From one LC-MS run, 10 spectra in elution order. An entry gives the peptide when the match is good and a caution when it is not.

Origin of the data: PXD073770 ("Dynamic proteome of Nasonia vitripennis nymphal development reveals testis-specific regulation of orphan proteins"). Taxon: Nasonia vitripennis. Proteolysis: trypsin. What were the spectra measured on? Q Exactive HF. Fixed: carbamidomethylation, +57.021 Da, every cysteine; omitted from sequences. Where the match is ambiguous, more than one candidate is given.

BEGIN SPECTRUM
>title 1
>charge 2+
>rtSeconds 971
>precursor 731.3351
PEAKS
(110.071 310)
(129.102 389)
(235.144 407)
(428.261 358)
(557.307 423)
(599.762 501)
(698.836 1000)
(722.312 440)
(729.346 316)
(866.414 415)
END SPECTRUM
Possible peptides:
#1 YVANM[Oxidation]HGDEPVGR at M+1: 0.90
Bond coverage: 5 of 12; Taxon: Nasonia vitripennis; Precursor neutral mass: 1460.656 Da (M+1 peak)
Identified fragments: parent-CH4SO^2+ (698.836) | y11^2+ (599.762) | parent-NH3^2+ (722.312) | y5 (557.307) | y8 (866.414) | a2 (235.144) | y4 (428.261) | y7 (729.346) | imm(H) (110.071)

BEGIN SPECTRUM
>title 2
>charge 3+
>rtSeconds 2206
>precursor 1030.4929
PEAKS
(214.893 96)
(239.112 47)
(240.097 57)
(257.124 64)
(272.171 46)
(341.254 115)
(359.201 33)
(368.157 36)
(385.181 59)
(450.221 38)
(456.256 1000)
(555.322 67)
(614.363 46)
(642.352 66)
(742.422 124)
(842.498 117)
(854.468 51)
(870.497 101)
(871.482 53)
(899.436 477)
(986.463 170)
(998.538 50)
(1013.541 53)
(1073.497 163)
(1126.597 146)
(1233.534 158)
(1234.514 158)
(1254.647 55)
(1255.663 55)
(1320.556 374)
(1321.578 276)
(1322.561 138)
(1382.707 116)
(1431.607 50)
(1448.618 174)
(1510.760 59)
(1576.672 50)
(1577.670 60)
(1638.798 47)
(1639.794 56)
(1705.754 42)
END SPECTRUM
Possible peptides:
#1 KLVCLQQQQQQQQQSCSSPCSVPSPR at M+3: 0.98
Bond coverage: 19 of 25; Taxon: Nasonia vitripennis; Precursor neutral mass: 3088.457 Da (M+3 peak)
Identified fragments: y4 (456.256) | y8 (899.436) | y12 (1320.556) | y13 (1448.618) | y9 (986.463) | y10 (1073.497) | y11 (1233.534) | b9 (1126.597) | b6 (742.422) | b11 (1382.707) | b3 (341.254) | y5 (555.322) | y6 (642.352) | int QQ (257.124) | y14 M+1 (1577.670) | int QQQ (385.181) | b12 (1510.760) | b10 (1254.647) | y14 (1576.672) | b8 (998.538) | y13-NH3 (1431.607) | y2 (272.171) | b5 (614.363) | y8^2+ (450.221) | y3 (359.201)

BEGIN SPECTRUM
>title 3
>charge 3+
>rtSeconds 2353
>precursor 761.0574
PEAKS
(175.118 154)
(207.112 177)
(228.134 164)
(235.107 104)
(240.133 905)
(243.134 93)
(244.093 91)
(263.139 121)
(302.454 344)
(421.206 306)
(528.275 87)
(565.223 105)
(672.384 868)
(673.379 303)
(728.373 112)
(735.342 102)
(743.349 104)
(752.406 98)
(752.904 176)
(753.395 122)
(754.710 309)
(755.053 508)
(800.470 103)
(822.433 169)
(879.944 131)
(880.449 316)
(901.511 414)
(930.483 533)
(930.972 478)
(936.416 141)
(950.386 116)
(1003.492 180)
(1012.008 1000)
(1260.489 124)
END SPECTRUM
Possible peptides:
#1 EKYTDEEELNKTKPIWTR at M+1: 0.90
Bond coverage: 8 of 17; Taxon: Nasonia vitripennis; Precursor neutral mass: 2280.150 Da (M+1 peak)
Identified fragments: y16^2+ (1012.008) | b2-H2O (240.133) | y5 (672.384) | y15^2+ (930.483) | parent-NH3^3+ (755.053) | y7 (901.511) | y14^2+ M+1 (880.449) | parent-H2O^3+ (754.710) | b3 (421.206) | y16-NH3^2+ (1003.492) | y13^2+ (822.433) | int LN (228.134) | y1 (175.118) | y14^2+ (879.944) | y6 (800.470) | int EL (243.134)

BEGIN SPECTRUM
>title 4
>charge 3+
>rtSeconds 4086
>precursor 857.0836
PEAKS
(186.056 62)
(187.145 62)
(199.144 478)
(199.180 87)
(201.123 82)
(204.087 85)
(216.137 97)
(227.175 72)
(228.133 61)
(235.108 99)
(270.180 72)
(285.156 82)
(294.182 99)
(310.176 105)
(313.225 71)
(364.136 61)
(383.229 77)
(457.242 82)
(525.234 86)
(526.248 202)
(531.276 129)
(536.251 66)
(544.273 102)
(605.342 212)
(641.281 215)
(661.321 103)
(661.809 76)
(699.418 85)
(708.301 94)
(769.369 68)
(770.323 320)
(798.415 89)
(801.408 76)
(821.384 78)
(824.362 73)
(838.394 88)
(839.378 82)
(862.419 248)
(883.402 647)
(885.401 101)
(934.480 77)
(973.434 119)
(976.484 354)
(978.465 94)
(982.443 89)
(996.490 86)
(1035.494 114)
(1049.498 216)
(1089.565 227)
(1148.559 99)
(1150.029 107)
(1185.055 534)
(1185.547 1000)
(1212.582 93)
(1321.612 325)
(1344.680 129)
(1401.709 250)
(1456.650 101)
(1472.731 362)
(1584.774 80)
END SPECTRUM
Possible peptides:
#1 VVANDLLEEKDEDTILEDSEYK at M+2: 0.90
#2 VVAN[Deamidated]DLLEEKDEDTILEDSEYK at M+1: 0.05
Bond coverage: 11 of 21; Precursor neutral mass: 2568.229 Da (M+2 peak)
Identified fragments under the best match: y20^2+ M+1 (1185.547) | y7 (883.402) | y20^2+ (1185.055) | b2 (199.144) | y6 (770.323) | y5 (641.281) | y4 (526.248) | y2 (310.176) | y12 (1456.650) | y16^2+ (978.465) | y10 (1212.582) | y8 (996.490) | int VAN (285.156) | b3 (270.180)

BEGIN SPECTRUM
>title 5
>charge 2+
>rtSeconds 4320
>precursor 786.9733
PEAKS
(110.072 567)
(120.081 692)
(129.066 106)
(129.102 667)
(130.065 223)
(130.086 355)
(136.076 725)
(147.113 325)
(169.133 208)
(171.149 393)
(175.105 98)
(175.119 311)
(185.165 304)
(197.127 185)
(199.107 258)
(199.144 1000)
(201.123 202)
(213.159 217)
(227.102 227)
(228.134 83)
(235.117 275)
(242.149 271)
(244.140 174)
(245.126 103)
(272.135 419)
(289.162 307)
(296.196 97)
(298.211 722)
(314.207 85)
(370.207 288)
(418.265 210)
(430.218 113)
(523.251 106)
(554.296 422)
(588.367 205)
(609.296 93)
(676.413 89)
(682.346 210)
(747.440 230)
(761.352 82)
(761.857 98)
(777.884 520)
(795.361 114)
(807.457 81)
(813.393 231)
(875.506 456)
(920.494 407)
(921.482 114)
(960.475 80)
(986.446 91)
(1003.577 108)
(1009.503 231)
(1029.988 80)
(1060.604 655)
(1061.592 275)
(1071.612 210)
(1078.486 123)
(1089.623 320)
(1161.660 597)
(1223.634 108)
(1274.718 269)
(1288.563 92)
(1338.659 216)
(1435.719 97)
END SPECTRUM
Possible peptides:
#1 VVVITGGTSGIGLSIAK at M+1: 0.99
Bond coverage: 8 of 16; Precursor neutral mass: 1571.932 Da (M+1 peak)
Identified fragments: b2 (199.144) | b3 (298.211) | y1-H2O (129.102) | y12 (1060.604) | y13 (1161.660) | a2 (171.149) | y1-NH3 (130.086) | y1 (147.113) | y14 (1274.718) | y4 (418.265) | y6 (588.367) | y2-NH3 (201.123) | y11 (1003.577) | y3-NH3 (314.207) | int GIG (228.134)

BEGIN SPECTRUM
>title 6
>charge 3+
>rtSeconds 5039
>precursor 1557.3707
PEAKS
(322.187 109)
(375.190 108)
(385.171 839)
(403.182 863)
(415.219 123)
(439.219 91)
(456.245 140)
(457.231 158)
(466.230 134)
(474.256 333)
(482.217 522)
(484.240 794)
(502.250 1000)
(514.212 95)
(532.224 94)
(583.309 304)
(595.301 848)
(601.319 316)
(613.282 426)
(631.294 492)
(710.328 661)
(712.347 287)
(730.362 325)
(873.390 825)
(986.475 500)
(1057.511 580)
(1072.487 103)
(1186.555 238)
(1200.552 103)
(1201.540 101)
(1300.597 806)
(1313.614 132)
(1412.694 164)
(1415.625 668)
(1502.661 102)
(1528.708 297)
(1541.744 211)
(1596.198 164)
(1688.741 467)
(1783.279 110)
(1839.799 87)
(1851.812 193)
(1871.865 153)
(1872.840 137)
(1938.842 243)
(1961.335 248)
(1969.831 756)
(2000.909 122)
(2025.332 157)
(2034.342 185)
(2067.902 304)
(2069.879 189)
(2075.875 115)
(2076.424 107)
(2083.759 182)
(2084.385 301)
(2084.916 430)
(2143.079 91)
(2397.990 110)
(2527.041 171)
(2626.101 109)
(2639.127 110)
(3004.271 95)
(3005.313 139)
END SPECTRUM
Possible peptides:
#1 VSDTVVEPYNCTLSVHQLVENTDESYCIDNEALYDICFR at M+2: 0.65
#2 VSDTVVEPYNCTLSVHQ[Deamidated]LVENTDESYCIDNEALYDICFR at M+1: 0.25
Taxon: Nasonia vitripennis; Precursor neutral mass: 4669.090 Da (M+2 peak)
Identified fragments under the best match: b5 (502.250) | b4 (403.182) | y4 (595.301) | b4-H2O (385.171) | y6 (873.390) | y10 (1300.597) | b5-H2O (484.240) | y11 (1415.625) | y5 (710.328) | y8 (1057.511) | y3 (482.217) | y7 (986.475) | y13 (1688.741) | b36-H2O^2+ (2084.916) | a5 (474.256) | b7 (730.362) | b6 (601.319) | b6-H2O (583.309) | y12 (1528.708) | b7-H2O (712.347) | y15 (1938.842) | y9 (1186.555) | y14 (1851.812) | y20 (2527.041) | int LVEN (456.245) | int DTVV (415.219) | y19 (2397.990) | y2 (322.187) | y21 (2626.101) | a4 (375.190) | y24^2+ (1502.661) | y30^2+ (1839.799)

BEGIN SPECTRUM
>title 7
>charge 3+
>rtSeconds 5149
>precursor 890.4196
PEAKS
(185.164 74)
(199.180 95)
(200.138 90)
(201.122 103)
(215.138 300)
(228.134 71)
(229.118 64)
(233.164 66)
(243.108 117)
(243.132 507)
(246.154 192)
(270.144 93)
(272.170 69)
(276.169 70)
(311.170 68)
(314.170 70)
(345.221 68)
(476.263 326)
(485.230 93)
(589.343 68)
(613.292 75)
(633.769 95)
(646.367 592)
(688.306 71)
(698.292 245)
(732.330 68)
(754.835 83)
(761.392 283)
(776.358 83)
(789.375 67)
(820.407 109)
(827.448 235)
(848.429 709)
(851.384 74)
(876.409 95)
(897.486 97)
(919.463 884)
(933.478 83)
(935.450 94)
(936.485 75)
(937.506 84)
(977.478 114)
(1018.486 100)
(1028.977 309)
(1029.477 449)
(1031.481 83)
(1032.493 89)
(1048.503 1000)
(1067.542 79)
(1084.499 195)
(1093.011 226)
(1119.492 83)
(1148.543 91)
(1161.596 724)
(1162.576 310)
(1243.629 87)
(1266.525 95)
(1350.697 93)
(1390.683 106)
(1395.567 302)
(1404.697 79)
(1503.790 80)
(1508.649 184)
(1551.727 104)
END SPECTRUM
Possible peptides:
#1 IENQQGMTNLDEIIEASDGIMVAR with a sodium ion in place of a proton (+21.982 Da); the site is not settled: 0.90
Precursor neutral mass: 2668.237 Da
Identified fragments: y10 (1048.503) | y9 (919.463) | y11 (1161.596) | y8 (848.429) | y6 (646.367) | b2 (243.132) | y19^2+ M+1 (1029.477) | y4 (476.263) | y19^2+ (1028.977) | b12 (1395.567) | a2 (215.138) | y7 (761.392) | y20^2+ (1093.011) | y20-NH3^2+ (1084.499) | y2 (246.154) | b13 (1508.649) | int NQ (243.108) | b11 (1266.525) | b4 (485.230) | y21-NH3^2+ (1148.543) | int NL-CO (200.138) | y10-NH3 M+1 (1032.493) | y10-NH3 (1031.481) | b5 (613.292) | int NL (228.134) | int IEA (314.170) | y5 (589.343) | y3 (345.221)

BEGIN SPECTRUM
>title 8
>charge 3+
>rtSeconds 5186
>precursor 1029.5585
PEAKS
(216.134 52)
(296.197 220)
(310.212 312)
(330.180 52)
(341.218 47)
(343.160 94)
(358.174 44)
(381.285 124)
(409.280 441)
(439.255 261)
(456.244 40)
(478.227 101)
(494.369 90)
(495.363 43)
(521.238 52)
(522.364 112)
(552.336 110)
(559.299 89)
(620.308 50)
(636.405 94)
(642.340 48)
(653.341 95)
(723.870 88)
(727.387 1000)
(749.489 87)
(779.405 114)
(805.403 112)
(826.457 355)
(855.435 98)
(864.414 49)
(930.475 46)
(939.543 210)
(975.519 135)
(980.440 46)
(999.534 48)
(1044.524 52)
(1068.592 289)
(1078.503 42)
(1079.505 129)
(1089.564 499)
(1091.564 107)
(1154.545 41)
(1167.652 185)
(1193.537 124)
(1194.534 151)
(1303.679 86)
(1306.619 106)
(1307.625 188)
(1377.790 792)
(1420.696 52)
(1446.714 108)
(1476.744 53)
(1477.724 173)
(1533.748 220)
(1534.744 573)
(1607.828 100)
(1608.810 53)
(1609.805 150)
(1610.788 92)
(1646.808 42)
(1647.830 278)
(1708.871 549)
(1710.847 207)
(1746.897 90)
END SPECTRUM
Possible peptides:
#1 DQVIVSHPVNPPYYVPLVEIVPAPWTR at M+1: 0.99
Bond coverage: 15 of 26; Taxon: Nasonia vitripennis; Precursor neutral mass: 3085.654 Da (M+1 peak)
Identified fragments: y6 (727.387) | y12 (1377.790) | b15 (1708.871) | b10 (1089.564) | int VPLV (409.280) | y7 (826.457) | int VPL (310.212) | y9 (1068.592) | int PLVE (439.255) | y8 (939.543) | y10 (1167.652) | b14 (1609.805) | b9 (975.519) | b7 (779.405) | b14^2+ (805.403) | int PLVEI (552.336) | b3 (343.160) | y4 (559.299) | b13^2+ (723.870) | int PPYY (521.238) | int PPYYV (620.308) | b6 (642.340) | int QVI (341.218) | int PPY (358.174) | b4 (456.244)

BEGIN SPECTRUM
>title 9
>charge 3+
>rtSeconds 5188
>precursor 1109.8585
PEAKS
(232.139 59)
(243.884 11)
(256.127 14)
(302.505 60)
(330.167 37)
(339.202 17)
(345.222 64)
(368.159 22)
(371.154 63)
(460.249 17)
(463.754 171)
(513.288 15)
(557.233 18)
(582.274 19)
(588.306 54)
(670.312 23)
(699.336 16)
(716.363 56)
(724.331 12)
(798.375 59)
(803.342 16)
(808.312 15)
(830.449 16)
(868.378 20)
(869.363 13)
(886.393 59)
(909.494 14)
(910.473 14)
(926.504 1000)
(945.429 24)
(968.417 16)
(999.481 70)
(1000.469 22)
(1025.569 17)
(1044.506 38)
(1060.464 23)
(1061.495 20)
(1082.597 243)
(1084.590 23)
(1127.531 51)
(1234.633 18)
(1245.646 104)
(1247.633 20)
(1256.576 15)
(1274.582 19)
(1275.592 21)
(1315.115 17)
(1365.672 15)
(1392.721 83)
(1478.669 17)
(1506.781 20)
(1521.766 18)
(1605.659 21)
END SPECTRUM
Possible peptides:
#1 SEIPASDWLQFDSSNQEFYGVPLQQDIGR at M+1: 0.85
#2 SEIPASDWLQFDSSN[Deamidated]QEFYGVPLQQDIGR: 0.10
Bond coverage: 16 of 28; Precursor neutral mass: 3326.554 Da (M+1 peak)
Identified fragments under the best match: y8 (926.504) | y10 (1082.597) | y8^2+ (463.754) | y11 (1245.646) | y12 (1392.721) | b9 (999.481) | y3 (345.222) | int PASD (371.154) | b8 (886.393) | y2 (232.139) | y6 (716.363) | y5 (588.306) | b10 (1127.531) | b3 (330.167) | int PASDWL (670.312) | int FYG (368.159) | b11 M+1 (1275.592) | b8-H2O (868.378) | b11 (1274.582) | y13 (1521.766) | int PASDW (557.233) | y4 (460.249) | y9 (1025.569) | int PLQ (339.202) | y6-NH3 (699.336) | b11-H2O (1256.576) | y9^2+ (513.288) | int PAS (256.127)

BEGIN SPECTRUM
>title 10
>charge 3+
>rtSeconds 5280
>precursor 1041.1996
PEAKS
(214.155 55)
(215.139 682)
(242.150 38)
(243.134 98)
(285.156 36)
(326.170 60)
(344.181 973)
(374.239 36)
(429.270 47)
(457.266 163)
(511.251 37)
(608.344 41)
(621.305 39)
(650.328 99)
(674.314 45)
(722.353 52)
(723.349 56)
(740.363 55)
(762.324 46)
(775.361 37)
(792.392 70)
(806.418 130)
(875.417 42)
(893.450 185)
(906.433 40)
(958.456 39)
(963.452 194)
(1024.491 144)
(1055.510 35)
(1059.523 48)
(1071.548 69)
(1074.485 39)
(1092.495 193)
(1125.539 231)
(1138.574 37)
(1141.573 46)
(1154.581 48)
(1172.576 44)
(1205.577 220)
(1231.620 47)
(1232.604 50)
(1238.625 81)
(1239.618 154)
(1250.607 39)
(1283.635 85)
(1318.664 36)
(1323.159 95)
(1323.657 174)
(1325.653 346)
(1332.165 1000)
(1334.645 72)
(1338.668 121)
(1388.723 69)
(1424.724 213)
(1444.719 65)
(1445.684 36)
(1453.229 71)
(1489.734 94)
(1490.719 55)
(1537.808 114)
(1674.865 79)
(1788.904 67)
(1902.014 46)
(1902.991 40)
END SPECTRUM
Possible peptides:
#1 TLELPSPTYTDLNHLVSLTMSGVTTCLR at M+2: 0.99
Bond coverage: 15 of 27; Taxon: Nasonia vitripennis; Precursor neutral mass: 3120.577 Da (M+2 peak)
Identified fragments: y24^2+ (1332.165) | b3 (344.181) | b2 (215.139) | y12 (1325.653) | y10 (1125.539) | y13 (1424.724) | y8 (893.450) | y24-NH3^2+ (1323.657) | b4 (457.266) | y11 M+1 (1239.618) | y9 (1024.491) | y7 (806.418) | y14 (1537.808) | y5 (650.328) | int LE (243.134) | y24-H2O^2+ (1323.159) | y23^2+ (1283.635) | y11 (1238.625) | y15 (1674.865) | y26^2+ (1453.229) | y16 (1788.904) | y26-NH3^2+ (1444.719) | b3-H2O (326.170) | a4 (429.270)